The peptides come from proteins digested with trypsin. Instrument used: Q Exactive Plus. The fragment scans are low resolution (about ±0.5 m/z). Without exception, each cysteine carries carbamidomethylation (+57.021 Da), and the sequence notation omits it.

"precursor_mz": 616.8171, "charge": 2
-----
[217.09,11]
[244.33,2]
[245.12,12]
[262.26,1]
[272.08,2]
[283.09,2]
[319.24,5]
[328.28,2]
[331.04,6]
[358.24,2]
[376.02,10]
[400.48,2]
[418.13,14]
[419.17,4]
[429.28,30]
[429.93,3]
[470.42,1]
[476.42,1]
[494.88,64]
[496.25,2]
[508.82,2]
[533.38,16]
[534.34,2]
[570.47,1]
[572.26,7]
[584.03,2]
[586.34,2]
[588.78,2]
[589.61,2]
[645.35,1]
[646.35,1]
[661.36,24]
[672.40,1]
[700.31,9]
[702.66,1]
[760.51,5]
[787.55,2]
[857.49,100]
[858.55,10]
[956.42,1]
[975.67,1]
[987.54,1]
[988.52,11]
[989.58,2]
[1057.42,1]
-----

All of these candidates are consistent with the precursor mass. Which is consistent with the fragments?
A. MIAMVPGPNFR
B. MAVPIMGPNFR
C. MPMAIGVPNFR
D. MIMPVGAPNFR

Final answer: D, MIMPVGAPNFR.

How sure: high, 99%
Matched peaks: 217.09: a(2), 245.12: b(2), 331.04: y(6)²⁺, 376.02: b(3), 418.13: y(3)-H2O, 429.28: y(8)²⁺, 494.88: y(9)²⁺, 533.38: y(4), 534.34: y(4)+i, 572.26: b(5), 586.34: y(5)-H2O, 661.36: y(6), 700.31: b(7), 760.51: y(7), 857.49: y(8), 858.55: y(8)+i, 988.52: y(9), 989.58: y(9)+i